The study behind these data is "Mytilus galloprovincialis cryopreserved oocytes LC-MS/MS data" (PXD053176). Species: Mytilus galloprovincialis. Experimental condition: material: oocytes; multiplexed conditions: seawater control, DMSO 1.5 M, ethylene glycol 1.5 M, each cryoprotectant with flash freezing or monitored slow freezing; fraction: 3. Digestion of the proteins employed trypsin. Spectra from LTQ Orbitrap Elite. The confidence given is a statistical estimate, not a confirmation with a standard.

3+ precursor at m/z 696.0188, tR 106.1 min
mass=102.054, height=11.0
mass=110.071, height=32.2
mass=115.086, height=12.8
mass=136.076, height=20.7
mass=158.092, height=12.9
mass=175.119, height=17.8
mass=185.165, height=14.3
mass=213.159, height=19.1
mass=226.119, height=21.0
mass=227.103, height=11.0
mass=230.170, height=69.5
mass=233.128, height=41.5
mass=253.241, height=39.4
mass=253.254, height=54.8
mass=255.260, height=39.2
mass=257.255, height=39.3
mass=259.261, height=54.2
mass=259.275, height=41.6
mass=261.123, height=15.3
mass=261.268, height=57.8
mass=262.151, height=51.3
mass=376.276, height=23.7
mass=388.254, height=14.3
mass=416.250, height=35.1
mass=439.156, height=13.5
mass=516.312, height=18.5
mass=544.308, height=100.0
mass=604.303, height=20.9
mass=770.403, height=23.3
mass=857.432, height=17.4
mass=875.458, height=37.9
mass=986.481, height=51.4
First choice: [TMT6plex]-WQPESEPQGTIVQDSR
Confidence: confident, 99%
Alternative assignments: n/a
Modified residues: a TMT 6/10/11-plex tag on the N-terminus
Precursor error: +0.8 ppm
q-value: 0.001
Precursor neutral mass: 2085.035 Da
Order not shown by the fragments: P3-E4, P7-Q8, G9-I11, V12-D14
Marked peaks: 102.054 is immonium E | 158.092 is y1-NH3 | 175.119 is y1 | 230.170 is whole tag | 262.151 is y2 | 388.254 is a1 | 416.250 is b1 | 516.312 is a2 | 544.308 is b2 | 604.303 is y5 | 770.403 is b4 | 857.432 is b5 | 875.458 is y8 | 986.481 is b6